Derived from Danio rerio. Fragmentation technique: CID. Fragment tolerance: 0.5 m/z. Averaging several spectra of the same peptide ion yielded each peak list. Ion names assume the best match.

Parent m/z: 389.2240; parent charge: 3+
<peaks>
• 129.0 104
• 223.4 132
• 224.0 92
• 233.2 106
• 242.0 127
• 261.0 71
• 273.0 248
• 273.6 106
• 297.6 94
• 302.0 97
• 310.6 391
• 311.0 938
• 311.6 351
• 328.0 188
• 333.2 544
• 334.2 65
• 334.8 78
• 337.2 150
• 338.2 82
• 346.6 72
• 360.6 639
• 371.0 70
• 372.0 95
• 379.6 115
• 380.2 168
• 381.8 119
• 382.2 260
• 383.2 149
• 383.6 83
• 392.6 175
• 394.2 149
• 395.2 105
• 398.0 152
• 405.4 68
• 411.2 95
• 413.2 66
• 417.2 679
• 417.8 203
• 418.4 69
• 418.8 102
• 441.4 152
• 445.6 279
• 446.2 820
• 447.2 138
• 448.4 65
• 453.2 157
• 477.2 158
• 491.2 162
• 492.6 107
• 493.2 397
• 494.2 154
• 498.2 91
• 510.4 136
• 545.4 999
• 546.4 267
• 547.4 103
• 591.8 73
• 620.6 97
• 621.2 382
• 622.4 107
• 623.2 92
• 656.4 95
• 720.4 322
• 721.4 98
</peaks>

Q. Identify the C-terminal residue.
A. Lysine, K.

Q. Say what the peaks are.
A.
333.2 y3
446.2 y4
545.4 y5
337.2 y6²⁺
380.2 b3
493.2 b4
621.2 b5
311.0 b5²⁺
720.4 b6
360.6 b6²⁺
417.2 b7²⁺
510.4 b9²⁺
233.2 b2-H2O
447.2 y4 M+1
494.2 b4 M+1
546.4 y5 M+1
721.4 b6 M+1

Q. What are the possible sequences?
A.
* HIEIQVLADK: 99%

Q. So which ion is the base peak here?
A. Ion y5 is the peak at m/z 545.4: the last 5 residues (VLADK), charge 1+.

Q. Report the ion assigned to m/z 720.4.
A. The signal at m/z 720.4 corresponds to b6, namely the first 6 residues (HIEIQV), charge 1+.

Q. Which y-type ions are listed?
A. y3, y4, y5 and y6.

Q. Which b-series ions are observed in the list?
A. b3, b4, b5, b6, b7 and b9.